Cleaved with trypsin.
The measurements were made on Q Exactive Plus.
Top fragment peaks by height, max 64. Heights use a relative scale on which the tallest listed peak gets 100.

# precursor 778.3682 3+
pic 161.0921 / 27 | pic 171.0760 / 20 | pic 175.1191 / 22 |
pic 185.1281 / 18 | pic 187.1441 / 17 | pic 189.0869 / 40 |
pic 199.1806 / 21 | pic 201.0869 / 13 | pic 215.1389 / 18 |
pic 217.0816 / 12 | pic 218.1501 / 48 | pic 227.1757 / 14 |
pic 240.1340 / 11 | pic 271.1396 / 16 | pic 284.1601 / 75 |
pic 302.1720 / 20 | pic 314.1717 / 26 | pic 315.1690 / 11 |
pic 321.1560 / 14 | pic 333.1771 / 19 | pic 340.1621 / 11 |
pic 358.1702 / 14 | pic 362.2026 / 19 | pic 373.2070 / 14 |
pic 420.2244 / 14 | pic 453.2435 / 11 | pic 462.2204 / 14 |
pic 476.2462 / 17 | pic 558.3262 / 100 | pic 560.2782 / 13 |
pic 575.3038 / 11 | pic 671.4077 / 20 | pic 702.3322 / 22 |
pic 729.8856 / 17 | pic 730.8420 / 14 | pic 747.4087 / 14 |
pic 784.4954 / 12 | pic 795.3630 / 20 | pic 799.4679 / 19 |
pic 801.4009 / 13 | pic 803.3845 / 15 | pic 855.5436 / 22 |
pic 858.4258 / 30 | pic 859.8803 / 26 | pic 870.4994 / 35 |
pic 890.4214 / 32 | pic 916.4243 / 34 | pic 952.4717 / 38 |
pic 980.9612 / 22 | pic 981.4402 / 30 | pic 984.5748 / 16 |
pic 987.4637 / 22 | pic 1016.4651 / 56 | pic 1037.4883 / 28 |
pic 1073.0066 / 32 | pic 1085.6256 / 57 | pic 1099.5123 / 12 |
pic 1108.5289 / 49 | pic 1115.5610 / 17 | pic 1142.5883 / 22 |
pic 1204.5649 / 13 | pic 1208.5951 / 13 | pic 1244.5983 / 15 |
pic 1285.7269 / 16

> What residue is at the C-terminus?
K (lysine).

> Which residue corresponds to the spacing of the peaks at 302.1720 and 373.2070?
gap=71.0350; residue=alanine (A); residue mass=71.0371

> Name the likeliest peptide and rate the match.
1. STLAELEETDEKEGPEIEDAK	99%

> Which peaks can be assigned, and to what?
- b3-H2O, 284.1601
- y18++, 1016.4651
- y2, 218.1501
- b2, 189.0869
- y16++, 916.4243
- y19++, 1073.0066
- y8, 858.4258
- a2, 161.0921
- y15++, 859.8803
- internal LAE, 314.1717
- y9, 987.4637
- y14++, 795.3630
- b3, 302.1720
- b2-H2O, 171.0760
- y3, 333.1771
- y10, 1115.5610
- y11, 1244.5983
- b4, 373.2070
- y4, 462.2204
- y13++, 730.8420
- y7, 801.4009
- y5, 575.3038
- y3-H2O, 315.1690
Likely also present: GSGFVAFSTPEEATR, charge 2, m/z 778.37; its peaks: y1 175.1191, y4 476.2462, y7 803.3845, y8 890.4214, y9 1037.4883, y10 1108.5289